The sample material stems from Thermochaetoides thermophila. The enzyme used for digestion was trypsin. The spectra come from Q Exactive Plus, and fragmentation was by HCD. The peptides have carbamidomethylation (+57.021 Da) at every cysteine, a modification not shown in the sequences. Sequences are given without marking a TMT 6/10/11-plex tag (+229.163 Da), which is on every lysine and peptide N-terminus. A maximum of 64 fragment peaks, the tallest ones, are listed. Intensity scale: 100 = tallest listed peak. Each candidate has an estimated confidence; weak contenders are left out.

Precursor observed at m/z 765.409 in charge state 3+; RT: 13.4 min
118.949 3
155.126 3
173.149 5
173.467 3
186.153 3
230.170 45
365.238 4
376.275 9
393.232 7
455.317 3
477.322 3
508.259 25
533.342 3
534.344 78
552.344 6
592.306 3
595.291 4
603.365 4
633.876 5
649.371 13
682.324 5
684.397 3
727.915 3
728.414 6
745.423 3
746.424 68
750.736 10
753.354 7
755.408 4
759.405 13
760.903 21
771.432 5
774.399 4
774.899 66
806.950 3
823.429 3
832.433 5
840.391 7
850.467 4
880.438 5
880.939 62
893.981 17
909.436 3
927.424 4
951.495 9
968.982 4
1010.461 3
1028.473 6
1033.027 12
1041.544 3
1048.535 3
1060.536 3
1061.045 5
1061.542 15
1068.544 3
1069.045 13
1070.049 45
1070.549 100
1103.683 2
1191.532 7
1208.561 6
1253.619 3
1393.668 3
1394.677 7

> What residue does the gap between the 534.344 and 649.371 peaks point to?
With a residue mass of 115.027, asparagine (N) with deamidation matches the gap of 115.027.

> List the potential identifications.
{"YDSSASSTYKPN[Deamidated]GTK": 0.99}

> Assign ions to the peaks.
y1 at 376.275, y2 at 477.322, y3 at 534.344, y4 at 649.371, y5 at 746.424, y6 at 1103.683, y6(2+) at 552.344, y7(2+) at 633.876, y8(2+) at 684.397, y9(2+) at 727.915, y10(2+) at 771.432, y11(2+) at 806.950, y12(2+) at 850.467, y13(2+) at 893.981, y14(2+) at 951.495, b1 at 393.232, b2 at 508.259, b3 at 595.291, b4 at 682.324, b5 at 753.354, b6 at 840.391, b7 at 927.424, b8 at 1028.473, b9 at 1191.532, b10(2+) at 774.899, b11(2+) at 823.429, b12(2+) at 880.939, y5-H2O at 728.414, b8-H2O at 1010.461, a1 at 365.238, prec-H2O(3+) at 759.405, internal KP at 455.317, intact tag at 230.170

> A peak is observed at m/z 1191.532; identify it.
mz=1191.532; ion=b9; description=the first 9 residues (YDSSASSTY), charge 1+

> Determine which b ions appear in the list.
b1, b2, b3, b4, b5, b6, b7, b8, b9, b10, b11 and b12.